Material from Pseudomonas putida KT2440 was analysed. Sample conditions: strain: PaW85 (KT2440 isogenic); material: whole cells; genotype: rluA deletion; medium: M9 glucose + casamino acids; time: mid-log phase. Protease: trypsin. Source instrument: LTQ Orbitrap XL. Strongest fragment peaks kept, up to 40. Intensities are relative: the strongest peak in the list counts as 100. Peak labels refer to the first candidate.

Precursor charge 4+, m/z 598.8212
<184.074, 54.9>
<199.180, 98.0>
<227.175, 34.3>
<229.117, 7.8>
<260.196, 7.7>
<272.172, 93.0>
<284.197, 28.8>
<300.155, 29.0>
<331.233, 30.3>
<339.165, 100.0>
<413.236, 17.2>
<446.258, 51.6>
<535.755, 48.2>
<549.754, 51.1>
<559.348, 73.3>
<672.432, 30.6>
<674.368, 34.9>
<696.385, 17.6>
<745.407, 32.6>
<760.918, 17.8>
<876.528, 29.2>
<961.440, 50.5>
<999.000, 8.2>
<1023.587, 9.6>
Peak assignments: 260.196: y2, 331.233: y3, 446.258: y4, 559.348: y5, 672.432: y6, 876.528: y8, 1023.587: y9, 227.175: b2, 284.197: b3, 696.385: y12-H2O++, 760.918: y13-NH3++, 199.180: a2, 229.117: internal-LD, 300.155: internal-GIE
Best match: LLGIEAEEQEEKFGFLLDALK - probable, 90%
Modifications: none
Chemical formula: C110H174N24O35
Bonds covered: 9 of 20
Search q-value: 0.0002
Protein match: Aspartate--tRNA(Asp/Asn) ligase (aspS, Q88NJ4)
Protein positions: 503-523
Protein's organism: Pseudomonas putida
Residues the ladder does not order: I4-K12, G14-F15, L20-K21